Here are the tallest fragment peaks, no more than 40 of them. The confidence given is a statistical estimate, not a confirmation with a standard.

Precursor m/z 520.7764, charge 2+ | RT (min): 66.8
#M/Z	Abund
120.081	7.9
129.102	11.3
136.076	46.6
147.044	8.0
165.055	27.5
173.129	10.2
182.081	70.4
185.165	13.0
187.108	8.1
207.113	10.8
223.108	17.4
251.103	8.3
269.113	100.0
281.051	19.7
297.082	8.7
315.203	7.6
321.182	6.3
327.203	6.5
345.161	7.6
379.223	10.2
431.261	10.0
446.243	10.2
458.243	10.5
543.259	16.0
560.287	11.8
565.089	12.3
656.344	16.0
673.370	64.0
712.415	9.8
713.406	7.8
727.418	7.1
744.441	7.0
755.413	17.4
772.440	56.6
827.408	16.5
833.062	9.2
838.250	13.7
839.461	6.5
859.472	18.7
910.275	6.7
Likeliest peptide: SKVMNIVSY, probability 0.98
Modified residues: none
Formula: C46H77N11O14S
Calculated mass: 1039.5372 Da
Precursor mass error: +1.0 ppm
Share of listed intensity explained: 66%
Backbone bonds with an ion: 6 of 8
Source protein: Protein YIPF1 (YIPF1, Q9Y548)
Order not shown by the fragments: S1-V3
Assignments: [(136.076, "imm. Y"), (182.081, "y1"), (187.108, "int(VS)"), (251.103, "y2-H2O"), (269.113, "y2"), (315.203, "b3"), (327.203, "int(NIV)"), (345.161, "int(VMN)"), (446.243, "b4"), (458.243, "int(VMNI)"), (543.259, "b5-NH3"), (560.287, "b5"), (656.344, "b6-NH3"), (673.370, "b6"), (744.441, "a7"), (755.413, "b7-NH3"), (772.440, "b7"), (859.472, "b8")]

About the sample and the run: The sample comes from Homo sapiens. Protease treatment was omitted before the peptides were measured. Instrument used: Orbitrap Ascend.